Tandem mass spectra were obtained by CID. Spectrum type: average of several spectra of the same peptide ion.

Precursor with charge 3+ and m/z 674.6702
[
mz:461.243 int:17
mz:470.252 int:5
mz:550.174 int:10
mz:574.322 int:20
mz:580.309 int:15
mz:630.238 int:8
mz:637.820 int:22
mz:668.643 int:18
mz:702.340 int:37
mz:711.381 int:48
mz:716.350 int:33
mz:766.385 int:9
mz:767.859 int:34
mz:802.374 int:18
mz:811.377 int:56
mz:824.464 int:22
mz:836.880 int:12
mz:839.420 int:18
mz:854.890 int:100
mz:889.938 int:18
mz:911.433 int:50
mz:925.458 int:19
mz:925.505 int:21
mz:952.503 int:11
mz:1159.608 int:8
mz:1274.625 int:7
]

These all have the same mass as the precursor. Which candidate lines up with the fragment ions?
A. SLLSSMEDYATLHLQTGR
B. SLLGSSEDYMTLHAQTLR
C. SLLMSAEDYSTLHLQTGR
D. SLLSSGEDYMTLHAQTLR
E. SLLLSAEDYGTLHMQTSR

A

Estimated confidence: 0.99
Annotated peaks:
- y4, 461.243
- b5-H2O, 470.252
- y5, 574.322
- y10^2+, 580.309
- y11^2+, 637.820
- y12^2+, 702.340
- y6, 711.381
- y13^2+, 767.859
- y14-H2O^2+, 802.374
- y14^2+, 811.377
- y7, 824.464
- b15-NH3^2+, 836.880
- y15^2+, 854.890
- y16^2+, 911.433
- y8, 925.505
- y10, 1159.608
- y11, 1274.625